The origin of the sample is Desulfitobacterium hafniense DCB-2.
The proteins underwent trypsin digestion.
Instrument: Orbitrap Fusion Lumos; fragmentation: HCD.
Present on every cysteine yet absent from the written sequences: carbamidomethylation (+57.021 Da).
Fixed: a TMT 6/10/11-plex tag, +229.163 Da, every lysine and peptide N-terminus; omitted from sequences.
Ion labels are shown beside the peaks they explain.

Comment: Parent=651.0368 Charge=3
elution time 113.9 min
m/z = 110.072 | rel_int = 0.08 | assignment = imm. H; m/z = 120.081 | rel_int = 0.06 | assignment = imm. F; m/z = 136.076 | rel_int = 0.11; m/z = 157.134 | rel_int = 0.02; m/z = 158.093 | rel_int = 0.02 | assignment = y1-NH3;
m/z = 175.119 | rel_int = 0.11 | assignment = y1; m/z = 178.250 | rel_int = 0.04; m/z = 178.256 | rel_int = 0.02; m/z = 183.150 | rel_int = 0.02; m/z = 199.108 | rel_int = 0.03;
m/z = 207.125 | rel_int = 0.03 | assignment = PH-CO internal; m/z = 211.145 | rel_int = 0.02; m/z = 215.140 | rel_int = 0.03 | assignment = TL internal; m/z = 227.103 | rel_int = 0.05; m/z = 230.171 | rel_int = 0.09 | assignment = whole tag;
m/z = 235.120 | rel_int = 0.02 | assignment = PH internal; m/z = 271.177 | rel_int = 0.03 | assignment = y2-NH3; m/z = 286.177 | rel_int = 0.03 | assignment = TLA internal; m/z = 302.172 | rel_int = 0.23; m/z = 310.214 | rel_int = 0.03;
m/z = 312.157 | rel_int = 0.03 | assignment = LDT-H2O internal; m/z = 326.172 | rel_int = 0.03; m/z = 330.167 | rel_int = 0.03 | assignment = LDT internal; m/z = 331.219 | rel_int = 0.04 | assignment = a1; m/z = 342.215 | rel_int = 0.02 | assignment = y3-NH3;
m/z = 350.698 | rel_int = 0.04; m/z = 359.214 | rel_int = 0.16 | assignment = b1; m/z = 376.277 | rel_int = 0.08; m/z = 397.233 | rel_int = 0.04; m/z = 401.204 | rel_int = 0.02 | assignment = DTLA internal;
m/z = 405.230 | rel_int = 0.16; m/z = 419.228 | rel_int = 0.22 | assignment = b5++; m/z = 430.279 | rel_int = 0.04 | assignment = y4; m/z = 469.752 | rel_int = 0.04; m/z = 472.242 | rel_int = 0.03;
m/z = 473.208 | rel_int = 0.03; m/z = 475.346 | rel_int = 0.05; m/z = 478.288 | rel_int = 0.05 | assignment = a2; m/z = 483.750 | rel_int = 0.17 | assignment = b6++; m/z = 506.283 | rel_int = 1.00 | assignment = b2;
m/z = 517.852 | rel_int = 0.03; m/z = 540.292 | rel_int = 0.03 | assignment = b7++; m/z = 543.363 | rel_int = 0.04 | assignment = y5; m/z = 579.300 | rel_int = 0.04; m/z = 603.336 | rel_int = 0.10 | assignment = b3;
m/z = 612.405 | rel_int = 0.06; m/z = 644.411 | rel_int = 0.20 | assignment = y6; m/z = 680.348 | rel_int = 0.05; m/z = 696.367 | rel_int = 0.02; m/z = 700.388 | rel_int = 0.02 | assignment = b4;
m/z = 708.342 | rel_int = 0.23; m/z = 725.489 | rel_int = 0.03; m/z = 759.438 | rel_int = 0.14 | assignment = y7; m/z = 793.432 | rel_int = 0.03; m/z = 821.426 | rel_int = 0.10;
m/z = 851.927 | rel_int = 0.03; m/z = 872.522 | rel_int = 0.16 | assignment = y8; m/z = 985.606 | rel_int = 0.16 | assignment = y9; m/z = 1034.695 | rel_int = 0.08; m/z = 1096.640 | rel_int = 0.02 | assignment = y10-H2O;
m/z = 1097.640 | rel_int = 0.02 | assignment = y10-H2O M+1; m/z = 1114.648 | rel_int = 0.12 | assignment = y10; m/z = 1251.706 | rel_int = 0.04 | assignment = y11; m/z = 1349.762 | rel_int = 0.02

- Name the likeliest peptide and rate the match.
  1) EFPPHELLDTLAAIR	0.99